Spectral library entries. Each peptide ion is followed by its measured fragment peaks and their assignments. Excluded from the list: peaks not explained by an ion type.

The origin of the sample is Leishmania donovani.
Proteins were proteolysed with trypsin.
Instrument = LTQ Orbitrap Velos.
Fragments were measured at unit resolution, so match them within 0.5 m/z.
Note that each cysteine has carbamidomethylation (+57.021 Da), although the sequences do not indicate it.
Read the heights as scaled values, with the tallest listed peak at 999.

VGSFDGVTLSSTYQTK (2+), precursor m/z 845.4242
363.3:66 <a4+>
506.3:100 <b5+>
545.3:150 <b6-H2O+>
563.3:70 <b6+>
640.4:75 <y5+>
644.4:123 <b7-H2O+>
662.4:68 <b7+>
709.4:136 <y6-H2O+>
727.4:344 <y6+>
745.3:68 <b8-H2O+>
814.4:600 <y7+>
858.5:129 <b9-H2O+>
927.5:448 <y8+>
945.6:67 <b10-H2O+>
1028.6:999 <y9+>
1184.6:427 <y11+>
1299.7:179 <y12+>
ID confidence: secure